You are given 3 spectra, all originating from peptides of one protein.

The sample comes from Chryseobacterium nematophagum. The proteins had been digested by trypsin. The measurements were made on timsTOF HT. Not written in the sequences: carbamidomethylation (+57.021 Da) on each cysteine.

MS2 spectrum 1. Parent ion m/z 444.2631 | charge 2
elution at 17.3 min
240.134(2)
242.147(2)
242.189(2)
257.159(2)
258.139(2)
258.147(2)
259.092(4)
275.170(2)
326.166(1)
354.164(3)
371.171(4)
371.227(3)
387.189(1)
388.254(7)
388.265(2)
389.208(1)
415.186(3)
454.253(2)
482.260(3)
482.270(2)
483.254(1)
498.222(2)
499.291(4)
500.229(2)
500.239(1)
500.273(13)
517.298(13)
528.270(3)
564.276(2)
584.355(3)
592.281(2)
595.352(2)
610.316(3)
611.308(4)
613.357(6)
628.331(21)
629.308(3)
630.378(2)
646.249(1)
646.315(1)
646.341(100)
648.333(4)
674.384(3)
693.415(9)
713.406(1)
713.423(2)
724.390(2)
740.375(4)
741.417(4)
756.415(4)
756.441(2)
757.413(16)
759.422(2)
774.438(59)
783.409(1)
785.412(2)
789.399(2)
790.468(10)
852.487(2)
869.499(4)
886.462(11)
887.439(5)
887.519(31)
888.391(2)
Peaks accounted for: 275.170 (y2 +QK); 388.254 (y3 +I); 517.298 (y4 +E); 646.341 (y5 +E); 774.438 (y6 +K); 242.189 (b2 +LK); 371.227 (b3 +E); 500.273 (b4 +E); 613.357 (b5 +I); 741.417 (b6 +Q); 258.147 (y2-NH3); 499.291 (y4-H2O); 628.331 (y5-H2O); 629.308 (y5-NH3); 757.413 (y6-NH3); 482.260 (b4-H2O); 595.352 (b5-H2O); 724.390 (b6-NH3); 713.423 (a6); 887.519 (p); 259.092 (internal-EE); 387.189 (internal-KEE); 500.239 (internal-EEIQ)
Best candidate: LKEEIQK
ID confidence: very strong
Other contenders: nothing close

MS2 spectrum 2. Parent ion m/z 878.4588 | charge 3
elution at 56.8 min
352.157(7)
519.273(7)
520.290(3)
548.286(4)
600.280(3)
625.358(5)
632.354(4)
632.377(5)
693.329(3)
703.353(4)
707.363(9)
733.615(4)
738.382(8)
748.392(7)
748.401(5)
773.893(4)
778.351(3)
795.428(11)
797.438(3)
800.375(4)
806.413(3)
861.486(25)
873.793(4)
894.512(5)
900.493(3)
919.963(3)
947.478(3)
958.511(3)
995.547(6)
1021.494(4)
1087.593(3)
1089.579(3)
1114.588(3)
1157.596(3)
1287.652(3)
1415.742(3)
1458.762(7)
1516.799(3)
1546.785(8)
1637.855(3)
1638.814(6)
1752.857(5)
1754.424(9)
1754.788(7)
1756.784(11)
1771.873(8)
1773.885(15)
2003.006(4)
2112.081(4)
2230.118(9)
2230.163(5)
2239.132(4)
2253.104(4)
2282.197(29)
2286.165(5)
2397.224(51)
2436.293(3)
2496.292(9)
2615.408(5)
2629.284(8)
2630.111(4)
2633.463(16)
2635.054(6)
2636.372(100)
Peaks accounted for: 519.273 (y5); 632.354 (y6 +I); 795.428 (y7 +Y); 995.547 (y9 +TV); 1287.652 (y11 +EY); 1415.742 (y12 +K); 1546.785 (y13 +M); 773.893 (y13(2+)); 2282.197 (y20); 2397.224 (y21 +D); 2496.292 (y22 +V); 352.157 (b3 +HVD); 548.286 (b5 +PV); 748.401 (b7 +SL); 861.486 (b8 +L); 1087.593 (b10 +PE); 738.382 (b13(2+) +MKE); 1638.814 (b14 +Y); 919.963 (b16(2+) +TV); 2230.118 (b19 +YID); 520.290 (a5)
Best candidate: HVDPVSLLPEMKEYTVYIDGISK
ID confidence: very strong
Other contenders: nothing close

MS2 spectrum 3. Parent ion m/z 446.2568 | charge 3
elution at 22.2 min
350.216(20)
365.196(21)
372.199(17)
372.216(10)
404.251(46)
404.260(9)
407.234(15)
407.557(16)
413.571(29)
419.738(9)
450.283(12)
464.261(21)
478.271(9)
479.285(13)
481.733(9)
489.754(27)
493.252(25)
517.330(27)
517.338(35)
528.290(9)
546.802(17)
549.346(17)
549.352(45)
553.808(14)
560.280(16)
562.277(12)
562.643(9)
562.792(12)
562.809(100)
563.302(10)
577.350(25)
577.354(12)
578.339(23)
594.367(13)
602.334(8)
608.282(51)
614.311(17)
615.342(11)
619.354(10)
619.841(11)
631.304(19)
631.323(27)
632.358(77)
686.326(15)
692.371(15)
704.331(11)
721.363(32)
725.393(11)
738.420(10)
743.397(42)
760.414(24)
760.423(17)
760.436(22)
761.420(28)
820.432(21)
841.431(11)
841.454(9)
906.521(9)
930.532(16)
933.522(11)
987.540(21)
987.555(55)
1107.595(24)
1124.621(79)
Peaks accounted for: 404.251 (y3 +KEK); 517.338 (y4 +L); 632.358 (y5 +D); 760.423 (y6 +Q); 930.532 (y8 +GI); 987.540 (y9 +G); 1124.621 (y10 +H); 562.809 (y10(2+)); 619.354 (y11(2+) +L); 350.216 (b3 +VLH); 407.234 (b4 +G); 464.261 (b5 +G); 577.350 (b6 +I); 820.432 (b8 +QD); 933.522 (b9 +L); 615.342 (y5-NH3); 743.397 (y6-NH3); 372.199 (y6-NH3(2+)); 1107.595 (y10-NH3); 553.808 (y10-H2O(2+)); 549.352 (a6); 365.196 (internal-LHGG)
Best candidate: VLHGGIQDLKEK
ID confidence: very strong
Other contenders: nothing close

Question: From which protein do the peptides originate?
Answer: Aminotransferase class I/II-fold pyridoxal phosphate-dependent enzyme (D1632_11650, A0A3M7L6C9).

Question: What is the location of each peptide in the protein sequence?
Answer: LKEEIQK (51-57), HVDPVSLLPEMKEYTVYIDGISK (224-246), VLHGGIQDLKEK (314-325).

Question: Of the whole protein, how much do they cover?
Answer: 42/417 residues (10%).